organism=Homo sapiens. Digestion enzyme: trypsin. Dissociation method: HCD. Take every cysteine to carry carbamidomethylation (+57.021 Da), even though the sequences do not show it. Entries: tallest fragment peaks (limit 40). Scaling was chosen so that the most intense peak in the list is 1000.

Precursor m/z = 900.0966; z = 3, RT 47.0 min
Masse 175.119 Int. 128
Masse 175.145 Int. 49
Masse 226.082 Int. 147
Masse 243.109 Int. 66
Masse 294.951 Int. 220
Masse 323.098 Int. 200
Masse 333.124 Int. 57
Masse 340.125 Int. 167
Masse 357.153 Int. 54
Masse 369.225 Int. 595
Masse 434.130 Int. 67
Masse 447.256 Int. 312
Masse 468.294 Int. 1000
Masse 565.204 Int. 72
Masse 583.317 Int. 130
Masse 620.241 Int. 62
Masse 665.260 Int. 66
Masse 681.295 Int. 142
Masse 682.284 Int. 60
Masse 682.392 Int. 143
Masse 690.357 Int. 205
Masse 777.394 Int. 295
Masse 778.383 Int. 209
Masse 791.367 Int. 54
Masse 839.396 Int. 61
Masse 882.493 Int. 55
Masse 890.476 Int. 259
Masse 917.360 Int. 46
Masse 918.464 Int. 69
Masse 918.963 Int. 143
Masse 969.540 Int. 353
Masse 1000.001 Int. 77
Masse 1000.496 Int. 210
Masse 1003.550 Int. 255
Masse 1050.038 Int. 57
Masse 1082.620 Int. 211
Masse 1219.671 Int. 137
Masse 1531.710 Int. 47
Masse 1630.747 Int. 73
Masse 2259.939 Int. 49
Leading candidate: ENNQNVYGLDDSEHISSIVDVPPR as its M+1 isotope
Probability correct: 90%
Modifications: none
Molecular formula: C114H177N33O43
Monoisotopic mass: 2696.2678 Da
Explained intensity: 59%
Bonds covered: 11 of 23
Taxon: Homo sapiens
Observed mass: 2697.268 Da (M+1 peak)
Explained peaks: y4+ = 468.294, y3+ = 369.225, y9+ = 969.540, y10+ = 1082.620, y18++ isotope = 1000.496, b3-H2O+ = 340.125, b2-H2O+ = 226.082, y17++ isotope = 918.963, y6+ = 682.392, b6-H2O+ = 681.295, y11+ = 1219.671, y5+ = 583.317, y1+ = 175.119, y18++ = 1000.001, y17++ = 918.464, NQ internal = 243.109, b6-NH3+ = 682.284, y8+ = 882.493, NNQ internal = 357.153